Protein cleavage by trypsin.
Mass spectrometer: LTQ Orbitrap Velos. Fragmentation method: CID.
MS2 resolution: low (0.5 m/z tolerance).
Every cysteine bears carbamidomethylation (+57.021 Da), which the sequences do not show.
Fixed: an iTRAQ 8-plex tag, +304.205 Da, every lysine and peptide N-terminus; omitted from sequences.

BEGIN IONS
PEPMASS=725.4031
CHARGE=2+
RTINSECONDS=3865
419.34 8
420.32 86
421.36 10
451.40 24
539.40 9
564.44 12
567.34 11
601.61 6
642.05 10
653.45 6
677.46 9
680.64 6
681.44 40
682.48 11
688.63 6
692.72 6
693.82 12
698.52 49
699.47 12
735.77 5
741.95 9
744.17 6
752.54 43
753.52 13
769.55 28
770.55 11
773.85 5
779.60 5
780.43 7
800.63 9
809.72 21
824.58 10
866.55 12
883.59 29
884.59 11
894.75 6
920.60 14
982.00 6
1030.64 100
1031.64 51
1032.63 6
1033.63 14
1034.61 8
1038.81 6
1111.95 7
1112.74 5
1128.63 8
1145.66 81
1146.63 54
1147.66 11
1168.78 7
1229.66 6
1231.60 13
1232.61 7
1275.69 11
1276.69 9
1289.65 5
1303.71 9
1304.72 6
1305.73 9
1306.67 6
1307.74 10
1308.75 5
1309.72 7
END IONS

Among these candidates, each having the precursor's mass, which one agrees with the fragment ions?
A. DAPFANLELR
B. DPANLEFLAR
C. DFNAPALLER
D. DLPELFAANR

It's C: DFNAPALLER. How many b and y ions does each candidate match? 6 for A, 3 for B, 13 for C and 3 for D.

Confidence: confident, 99%
Assigned peaks: 698.52 [y6], 769.55 [y7], 883.59 [y8], 1030.64 [y9], 420.32 [b1], 567.34 [b2], 681.44 [b3], 752.54 [b4], 920.60 [b6], 1033.63 [b7], 1275.69 [b9], 866.55 [y8-NH3], 1128.63 [b8-H2O], 539.40 [a2], 653.45 [a3], 421.36 [b1 iso1], 682.48 [b3 iso1], 699.47 [y6 iso1], 753.52 [b4 iso1], 770.55 [y7 iso1], 884.59 [y8 iso1], 1031.64 [y9 iso1], 1034.61 [b7 iso1], 1276.69 [b9 iso1]